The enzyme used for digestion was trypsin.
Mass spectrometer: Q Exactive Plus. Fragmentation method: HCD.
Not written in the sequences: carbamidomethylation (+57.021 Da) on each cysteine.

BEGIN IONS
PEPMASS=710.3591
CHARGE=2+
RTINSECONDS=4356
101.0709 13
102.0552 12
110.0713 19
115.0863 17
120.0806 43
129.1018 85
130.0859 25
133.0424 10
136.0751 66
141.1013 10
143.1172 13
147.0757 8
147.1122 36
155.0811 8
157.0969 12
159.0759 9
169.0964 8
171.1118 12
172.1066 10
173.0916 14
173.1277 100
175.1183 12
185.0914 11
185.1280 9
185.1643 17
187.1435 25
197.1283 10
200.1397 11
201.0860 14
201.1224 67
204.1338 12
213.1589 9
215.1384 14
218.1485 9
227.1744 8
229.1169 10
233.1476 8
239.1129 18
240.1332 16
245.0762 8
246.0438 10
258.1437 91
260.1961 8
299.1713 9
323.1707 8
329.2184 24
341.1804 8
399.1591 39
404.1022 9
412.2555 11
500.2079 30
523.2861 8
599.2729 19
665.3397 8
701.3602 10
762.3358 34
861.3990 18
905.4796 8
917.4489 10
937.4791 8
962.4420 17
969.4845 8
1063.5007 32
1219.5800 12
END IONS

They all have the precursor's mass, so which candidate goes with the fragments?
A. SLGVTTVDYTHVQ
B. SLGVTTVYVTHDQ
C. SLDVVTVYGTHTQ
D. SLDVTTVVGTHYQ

Answer: B

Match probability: 0.99
Peak annotations: 101.0709 immonium Q | 110.0713 immonium H | 129.1018 int. GV-CO | 136.0751 immonium Y | 143.1172 int. LG-CO | 147.0757 y(1) | 157.0969 int. GV | 171.1118 int. LG | 173.1277 a(2) | 201.1224 b(2) | 239.1129 int. TH | 240.1332 b(3)-H2O | 245.0762 y(2)-NH3 | 258.1437 b(3) | 399.1591 y(3) | 500.2079 y(4) | 599.2729 y(5) | 701.3602 parent-H2O 2+ | 762.3358 y(6) | 861.3990 y(7) | 962.4420 y(8) | 1063.5007 y(9) | 1219.5800 y(11)